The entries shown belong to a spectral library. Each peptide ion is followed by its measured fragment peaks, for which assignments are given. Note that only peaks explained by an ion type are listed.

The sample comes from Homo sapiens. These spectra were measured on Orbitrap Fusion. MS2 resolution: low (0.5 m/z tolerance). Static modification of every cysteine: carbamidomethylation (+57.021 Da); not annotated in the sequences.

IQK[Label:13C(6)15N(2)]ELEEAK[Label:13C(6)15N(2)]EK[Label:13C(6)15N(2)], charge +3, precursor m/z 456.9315
137.15:100 y1-H2O
155.09:29 y1
242.17:11 b2
266.22:16 y2-H2O
284.16:14 y2
491.40:16 y4
619.58:30 y10-H2O 2+
620.47:23 y5 or b5
749.40:13 y6 or b6
991.56:11 y8
P(correct): 99%

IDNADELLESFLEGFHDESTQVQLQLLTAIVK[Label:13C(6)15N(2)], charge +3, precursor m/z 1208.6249
229.11:34 b2
254.21:29 y2
343.17:46 b3
367.27:32 y3
414.24:26 b4
438.37:43 y4
512.28:23 b5-NH3
529.23:31 b5
539.40:58 y5
652.44:36 y6
658.31:54 b6
754.34:47 b7-NH3
755.44:22 b7-NH3 M+1
765.59:36 y7
771.35:39 b7
772.38:20 b7 M+1
884.46:21 b8
893.62:40 y8
966.26:49 y17 2+
1006.67:41 y9
1068.24:49 y19 2+
1132.77:44 y20 2+
1134.68:57 y10
1135.67:41 y10 M+1
1188.92:19 y21 2+
1233.76:41 y11
1234.77:24 y11 M+1
1262.90:44 y22 2+
1306.38:100 y23 2+
1361.94:56 y12
1362.86:44 y12 M+1
1370.97:88 y24 2+
1418.53:21 y25-H2O 2+
1427.43:100 y25 2+
1484.00:54 y26 2+
1605.97:41 y28 2+
P(correct): 99%

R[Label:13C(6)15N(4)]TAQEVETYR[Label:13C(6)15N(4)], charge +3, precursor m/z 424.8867
136.08:38 immonium Y
167.07:19 y1-H2O
185.07:49 y1
240.07:4 a2
250.10:5 b2-H2O
268.16:11 b2
311.20:22 a3
330.14:28 y2-H2O or y5-H2O 2+
339.14:52 b3 or y5 2+
348.12:20 y2
431.19:8 y3-H2O
439.26:21 a4
449.22:58 y3
467.23:58 b4
468.20:12 b4 M+1
560.27:37 y4-H2O
578.23:100 y4
579.21:38 y4 M+1
596.28:89 b5
597.23:21 b5 M+1
677.34:22 y5
678.27:10 y5 M+1
695.34:5 b6
788.35:7 y6-H2O
806.38:9 y6
P(correct): 99%

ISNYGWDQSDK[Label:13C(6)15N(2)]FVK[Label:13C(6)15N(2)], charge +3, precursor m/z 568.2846
155.06:65 y1
159.04:100 immonium W
173.13:65 a2
183.04:33 b2-H2O
201.13:43 b2 or y3 2+
254.20:30 y2
401.22:41 y3
537.37:30 y4
562.25:24 parent-H2O 3+
613.31:38 y10 2+
694.66:22 y11 2+
739.43:39 y6
850.44:25 y7-NH3
867.43:38 y7
982.49:69 y8
983.42:25 y8 M+1
1168.47:24 y9
1225.53:40 y10
1226.51:32 y10 M+1
P(correct): 99%